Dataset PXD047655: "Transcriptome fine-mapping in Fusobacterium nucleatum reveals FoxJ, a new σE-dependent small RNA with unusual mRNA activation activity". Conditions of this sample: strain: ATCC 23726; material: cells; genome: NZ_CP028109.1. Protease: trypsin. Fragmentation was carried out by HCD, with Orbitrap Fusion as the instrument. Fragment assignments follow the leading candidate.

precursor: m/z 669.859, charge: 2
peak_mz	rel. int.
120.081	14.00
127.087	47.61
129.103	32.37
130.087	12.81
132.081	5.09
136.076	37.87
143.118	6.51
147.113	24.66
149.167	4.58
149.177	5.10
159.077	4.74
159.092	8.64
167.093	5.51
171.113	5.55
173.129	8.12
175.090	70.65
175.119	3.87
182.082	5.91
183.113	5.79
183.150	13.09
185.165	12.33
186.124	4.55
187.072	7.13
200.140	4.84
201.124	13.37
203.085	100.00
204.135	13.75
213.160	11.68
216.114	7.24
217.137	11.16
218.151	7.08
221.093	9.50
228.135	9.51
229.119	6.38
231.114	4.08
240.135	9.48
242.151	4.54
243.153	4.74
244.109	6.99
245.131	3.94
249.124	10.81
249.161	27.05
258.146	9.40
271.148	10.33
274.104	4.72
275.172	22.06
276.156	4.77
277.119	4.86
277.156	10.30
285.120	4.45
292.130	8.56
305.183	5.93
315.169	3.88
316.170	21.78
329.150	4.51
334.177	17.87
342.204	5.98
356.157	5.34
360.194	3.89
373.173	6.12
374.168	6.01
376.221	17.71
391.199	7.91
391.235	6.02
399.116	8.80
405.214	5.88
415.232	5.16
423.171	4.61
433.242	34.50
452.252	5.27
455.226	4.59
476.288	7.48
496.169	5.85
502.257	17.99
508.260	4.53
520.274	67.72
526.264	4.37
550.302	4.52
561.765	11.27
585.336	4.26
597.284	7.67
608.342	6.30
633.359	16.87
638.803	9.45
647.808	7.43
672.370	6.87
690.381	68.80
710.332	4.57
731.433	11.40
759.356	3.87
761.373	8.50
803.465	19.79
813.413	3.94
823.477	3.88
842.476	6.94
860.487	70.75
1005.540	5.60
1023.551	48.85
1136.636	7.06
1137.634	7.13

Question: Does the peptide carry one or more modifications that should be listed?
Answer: None to report.

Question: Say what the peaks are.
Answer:
y1-18: 129.103
y1-17: 130.087
Y immonium: 136.076
int GL-28: 143.118
y1: 147.113
int GT: 159.077
int GL: 171.113
a2: 175.090
y2-18: 200.140
y2-17: 201.124
b2: 203.085
int MI-28: 217.137
y2: 218.151
int YG: 221.093
int GLG: 228.135
int MI: 245.131
int IY-28: 249.161
y3-17: 258.146
y3: 275.172
int IY: 277.156
int GISG: 315.169
b3: 316.170
int IYG: 334.177
y4: 376.221
int YGLG: 391.199
y5-18: 415.232
y5: 433.242
y6: 520.274
y7: 633.359
y8-18: 672.370
y8: 690.381
y9: 803.465
y10-18: 842.476
y10: 860.487
y11-18: 1005.540
y11: 1023.551
y12: 1136.636
y12 13C: 1137.634

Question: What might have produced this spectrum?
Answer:
1) AMIYGLGISGTGAK [99%]

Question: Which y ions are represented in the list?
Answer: y1, y2, y3, y4, y5, y6, y7, y8, y9, y10, y11 and y12.